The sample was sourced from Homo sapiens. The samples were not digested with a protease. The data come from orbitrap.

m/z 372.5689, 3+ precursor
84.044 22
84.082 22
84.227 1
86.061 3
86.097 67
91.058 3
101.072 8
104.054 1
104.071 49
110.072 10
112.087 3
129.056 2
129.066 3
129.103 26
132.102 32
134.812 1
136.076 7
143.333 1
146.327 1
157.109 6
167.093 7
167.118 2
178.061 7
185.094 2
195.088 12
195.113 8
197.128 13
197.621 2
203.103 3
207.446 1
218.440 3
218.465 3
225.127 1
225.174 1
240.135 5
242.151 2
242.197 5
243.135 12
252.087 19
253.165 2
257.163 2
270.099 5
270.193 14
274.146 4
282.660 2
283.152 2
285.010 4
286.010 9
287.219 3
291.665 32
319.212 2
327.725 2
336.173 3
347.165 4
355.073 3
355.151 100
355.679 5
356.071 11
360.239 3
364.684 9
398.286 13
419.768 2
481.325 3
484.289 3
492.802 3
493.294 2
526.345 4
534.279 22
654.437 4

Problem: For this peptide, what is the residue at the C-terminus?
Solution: Leucine or isoleucine (L/I)

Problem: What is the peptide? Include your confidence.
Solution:
* RLKQKTTQL (confidence 98%)

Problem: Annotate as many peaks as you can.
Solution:
immonium Q-17 84.044
immonium K-17 84.082
immonium L/I 86.097
immonium Q 101.072
immonium R-17 112.087
y1 132.102
y2-18 242.151
a2 242.197
y2-17 243.135
b2-17 253.165
b2 270.193
b5-17^2+ 319.212
b5^2+ 327.725
b3 398.286
b7-18^2+ 419.768
b8-17^2+ 484.289
b8^2+ 492.802
b4 526.345
b5 654.437

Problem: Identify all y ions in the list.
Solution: y1.